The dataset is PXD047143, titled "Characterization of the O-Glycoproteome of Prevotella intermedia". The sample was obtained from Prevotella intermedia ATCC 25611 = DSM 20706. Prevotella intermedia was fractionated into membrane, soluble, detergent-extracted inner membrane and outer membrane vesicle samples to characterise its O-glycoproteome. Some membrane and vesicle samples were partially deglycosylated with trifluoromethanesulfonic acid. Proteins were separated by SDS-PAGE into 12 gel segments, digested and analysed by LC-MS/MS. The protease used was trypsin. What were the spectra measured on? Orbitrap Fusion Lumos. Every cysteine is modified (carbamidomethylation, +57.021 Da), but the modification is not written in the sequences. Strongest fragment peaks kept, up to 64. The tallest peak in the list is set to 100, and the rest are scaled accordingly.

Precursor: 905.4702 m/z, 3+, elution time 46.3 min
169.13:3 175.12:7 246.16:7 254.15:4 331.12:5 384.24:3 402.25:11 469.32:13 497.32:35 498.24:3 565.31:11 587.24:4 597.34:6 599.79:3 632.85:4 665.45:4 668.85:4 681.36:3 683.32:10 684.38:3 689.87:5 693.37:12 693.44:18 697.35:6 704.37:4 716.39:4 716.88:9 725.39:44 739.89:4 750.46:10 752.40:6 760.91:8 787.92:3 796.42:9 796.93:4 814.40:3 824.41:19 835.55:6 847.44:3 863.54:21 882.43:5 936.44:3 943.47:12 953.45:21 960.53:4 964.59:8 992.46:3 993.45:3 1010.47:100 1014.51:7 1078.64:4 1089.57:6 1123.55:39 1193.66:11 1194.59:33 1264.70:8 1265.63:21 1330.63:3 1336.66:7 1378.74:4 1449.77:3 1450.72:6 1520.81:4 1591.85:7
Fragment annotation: y1 +R at 175.12, y2 +A at 246.16, y4 +GV at 402.25, y5 +Y at 565.31, y6 +Q at 693.37, y7 +M at 824.41, y8 +E at 953.45, y9 +G at 1010.47, y10 +I at 1123.55, y11 +A at 1194.59, y12 +A at 1265.63, y13 +A at 1336.66, y14 +N at 1450.72, b3 +RLN at 384.24, b4 +I at 497.32, b6 +PV at 693.44, b7 +G at 750.46, b8 +L at 863.54, b9 +T at 964.59, b10 +N at 1078.64, b11 +D at 1193.66, b11²⁺ at 597.34, b12 +A at 1264.70, b12²⁺ at 632.85, b13 +N at 1378.74, b13²⁺ at 689.87, b14 +A at 1449.77, b14²⁺ at 725.39, b15 +A at 1520.81, b15²⁺ at 760.91, b16 +A at 1591.85, y9-H2O at 992.46, y9-NH3 at 993.45, b13-NH3²⁺ at 681.36, b14-H2O²⁺ at 716.39, b14-NH3²⁺ at 716.88, b15-NH3²⁺ at 752.40, b16-NH3²⁺ at 787.92, a4 at 469.32, a6 at 665.45, a8 at 835.55, internal PVG at 254.15, internal TND at 331.12
Call: RLNIPVGLTNDANAAAIGEMQYGVAR (99%)
Formula: C116H192N36O37S
Calculated mass: 2713.3970 Da
Mass error: -3.0 ppm
Explained intensity: 84%
Backbone bonds with an ion: 21 of 25
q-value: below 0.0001
Neutral mass: 2713.389 Da